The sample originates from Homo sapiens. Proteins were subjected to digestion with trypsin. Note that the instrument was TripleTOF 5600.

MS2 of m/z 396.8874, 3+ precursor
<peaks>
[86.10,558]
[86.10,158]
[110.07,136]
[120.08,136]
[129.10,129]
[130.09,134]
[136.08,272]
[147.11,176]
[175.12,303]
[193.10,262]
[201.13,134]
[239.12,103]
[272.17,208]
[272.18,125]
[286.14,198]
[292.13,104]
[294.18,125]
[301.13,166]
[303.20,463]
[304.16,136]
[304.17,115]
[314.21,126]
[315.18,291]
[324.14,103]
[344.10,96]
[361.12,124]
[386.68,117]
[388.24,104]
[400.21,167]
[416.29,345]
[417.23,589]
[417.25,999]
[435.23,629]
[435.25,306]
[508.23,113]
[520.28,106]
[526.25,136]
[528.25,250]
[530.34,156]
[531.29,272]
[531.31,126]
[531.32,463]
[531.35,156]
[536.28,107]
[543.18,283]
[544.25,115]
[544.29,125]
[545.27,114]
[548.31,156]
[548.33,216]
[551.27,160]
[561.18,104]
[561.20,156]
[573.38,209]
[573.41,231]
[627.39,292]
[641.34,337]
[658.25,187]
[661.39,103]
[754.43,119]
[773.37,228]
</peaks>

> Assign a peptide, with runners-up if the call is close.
{"HYVQLLYPR": "99%"}

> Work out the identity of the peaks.
435.23 -> y3 | 86.10 -> imm L/I | 641.34 -> b5 | 175.12 -> y1 | 136.08 -> imm Y | 531.29 -> y4-NH3 | 528.25 -> b4 | 272.17 -> y2 | 301.13 -> b2 | 548.31 -> y4 | 110.07 -> imm H | 754.43 -> b6 | 661.39 -> y5